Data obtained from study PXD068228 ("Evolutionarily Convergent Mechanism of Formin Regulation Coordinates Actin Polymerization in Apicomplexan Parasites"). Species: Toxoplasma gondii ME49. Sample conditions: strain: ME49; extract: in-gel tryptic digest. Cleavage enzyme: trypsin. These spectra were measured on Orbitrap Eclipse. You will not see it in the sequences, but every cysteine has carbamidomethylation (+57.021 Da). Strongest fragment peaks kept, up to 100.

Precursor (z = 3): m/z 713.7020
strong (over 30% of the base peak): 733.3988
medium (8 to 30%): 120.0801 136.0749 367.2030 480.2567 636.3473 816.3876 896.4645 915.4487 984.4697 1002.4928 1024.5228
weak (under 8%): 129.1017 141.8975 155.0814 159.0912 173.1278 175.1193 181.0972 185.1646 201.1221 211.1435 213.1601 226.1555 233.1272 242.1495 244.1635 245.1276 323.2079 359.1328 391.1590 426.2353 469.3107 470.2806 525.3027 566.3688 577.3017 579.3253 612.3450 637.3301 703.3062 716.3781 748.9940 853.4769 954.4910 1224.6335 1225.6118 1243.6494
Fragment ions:
175.1193 y1 +R
480.2567 y4 +SAF
579.3253 y5 +V
636.3473 y6 +G
733.3988 y7 +P
367.2030 y7++
896.4645 y8 +Y
1024.5228 y9 +Q
1224.6335 y11 +SL
391.1590 b4
703.3062 b8
816.3876 b9 +L
915.4487 b10 +V
1002.4928 b11 +S
716.3781 y7-NH3
984.4697 b11-H2O
1225.6118 b13-H2O
155.0814 internal PG
173.1278 internal SL-CO
185.1646 internal LV-CO
201.1221 internal SL
213.1601 internal LV
242.1495 internal LQ
426.2353 internal PSAGL
525.3027 internal PSAGLV
120.0801 F immonium
136.0749 Y immonium
First choice: AGFDPSAGLVSLQYPGVSAFR
Posterior probability: 99%
Modifications: none
Chemical formula: C98H147N25O29
Calculated monoisotopic mass: 2138.0797 Da
Mass error: +2.1 ppm
Share of listed intensity explained: 81%
Backbone bonds with an ion: 12 of 20
Protein: Rhoptry kinase family protein ROP25 (ROP25, S8GEC6)
Protein positions: 506-526
Order taken from the database: A1-D4, P5-G8, S18-F20